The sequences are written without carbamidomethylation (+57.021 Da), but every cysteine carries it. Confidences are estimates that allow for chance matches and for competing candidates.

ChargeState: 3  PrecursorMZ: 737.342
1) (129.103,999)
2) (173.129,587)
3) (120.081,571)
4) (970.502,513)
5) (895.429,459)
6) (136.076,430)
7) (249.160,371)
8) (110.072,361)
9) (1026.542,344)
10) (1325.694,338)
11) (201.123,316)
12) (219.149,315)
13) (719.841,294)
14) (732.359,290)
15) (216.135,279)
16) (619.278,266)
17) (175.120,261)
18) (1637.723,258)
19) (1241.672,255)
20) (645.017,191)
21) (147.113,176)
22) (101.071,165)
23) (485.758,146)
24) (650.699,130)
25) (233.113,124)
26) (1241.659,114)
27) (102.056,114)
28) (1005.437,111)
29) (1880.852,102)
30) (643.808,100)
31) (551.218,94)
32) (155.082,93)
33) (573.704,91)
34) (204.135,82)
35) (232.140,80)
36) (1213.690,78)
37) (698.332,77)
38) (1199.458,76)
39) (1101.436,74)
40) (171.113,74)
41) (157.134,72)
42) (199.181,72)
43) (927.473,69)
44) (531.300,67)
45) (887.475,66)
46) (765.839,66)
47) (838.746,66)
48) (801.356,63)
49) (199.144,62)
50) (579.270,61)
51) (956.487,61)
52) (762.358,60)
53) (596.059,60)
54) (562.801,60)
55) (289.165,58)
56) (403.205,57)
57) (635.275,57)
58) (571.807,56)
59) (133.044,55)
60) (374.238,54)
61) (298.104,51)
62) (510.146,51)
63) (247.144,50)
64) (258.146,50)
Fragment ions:
- a_2, 173.129
- y_8, 895.429
- immonium Y, 136.076
- immonium H, 110.072
- b_2, 201.123
- y_7, 732.359
- y_6, 619.278
- y_1, 175.120
- y_15, 1637.723
- immonium E, 102.056
- y_18^2+, 1005.437
- y_17, 1880.852
- y_2, 232.140
Leading candidate: TVEDKDGGVNYHYISNGEGR (strong)
Molecular formula: C93H140N28O35; Backbone bonds with an ion: 8 of 19; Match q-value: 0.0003; From protein: Vesicle-associated membrane protein, putative (Tb05.6E7.260, Q57UB0); Location: 46-65

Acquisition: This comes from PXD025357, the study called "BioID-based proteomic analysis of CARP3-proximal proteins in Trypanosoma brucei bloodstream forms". Biological source: Trypanosoma brucei. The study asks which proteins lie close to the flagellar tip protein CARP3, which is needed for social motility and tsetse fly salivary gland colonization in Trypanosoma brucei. Experimental condition: material: cells; time: bloodstream form. For digestion, trypsin was used. The instrument used was Q Exactive. Multiply charged fragments may be listed at their singly charged m/z, since the data were charge-deconvoluted.